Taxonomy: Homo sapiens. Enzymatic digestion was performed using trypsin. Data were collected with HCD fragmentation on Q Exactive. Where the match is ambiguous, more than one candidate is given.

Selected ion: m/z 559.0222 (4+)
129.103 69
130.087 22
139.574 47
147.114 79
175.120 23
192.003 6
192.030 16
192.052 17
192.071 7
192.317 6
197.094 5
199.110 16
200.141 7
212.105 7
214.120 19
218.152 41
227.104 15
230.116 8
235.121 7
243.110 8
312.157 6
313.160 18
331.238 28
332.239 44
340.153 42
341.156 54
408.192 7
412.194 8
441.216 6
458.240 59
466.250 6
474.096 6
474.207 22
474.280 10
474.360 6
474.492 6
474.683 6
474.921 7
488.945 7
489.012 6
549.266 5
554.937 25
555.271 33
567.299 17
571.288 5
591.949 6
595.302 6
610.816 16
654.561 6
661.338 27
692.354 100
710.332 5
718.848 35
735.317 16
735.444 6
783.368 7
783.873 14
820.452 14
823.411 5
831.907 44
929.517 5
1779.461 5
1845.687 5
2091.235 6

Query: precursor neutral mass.
(m/z − 1.00728) × 4 = 2232.060 Da.

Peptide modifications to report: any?
No.

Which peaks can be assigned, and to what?
m/z 175.120: y1
m/z 197.094: b2-NH3
m/z 214.120: b2
m/z 441.216: y4-NH3
m/z 458.240: y4
m/z 466.250: y8-NH3^2
m/z 554.937: y15^3
m/z 555.271: y15^3 isotope
m/z 567.299: y10^2
m/z 571.288: b5
m/z 595.302: y5
m/z 610.816: y11^2
m/z 661.338: y12^2
m/z 692.354: y6
m/z 718.848: y13^2
m/z 783.368: y14^2
m/z 820.452: y7
m/z 831.907: y15^2

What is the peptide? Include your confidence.
  VNQTQPEDTSGQQKPHPGER (0.90)

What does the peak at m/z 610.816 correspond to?
The peak at m/z 610.816 is y11^2: the last 11 residues (SGQQKPHPGER), charge 2+.

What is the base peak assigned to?
Assignment for m/z 692.354: y6, i.e. the last 6 residues (PHPGER), charge 1+.

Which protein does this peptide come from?
Protein SLX4IP (SLX4IP, Q5VYV7), residues 243 to 262.

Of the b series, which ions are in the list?
b2 and b5.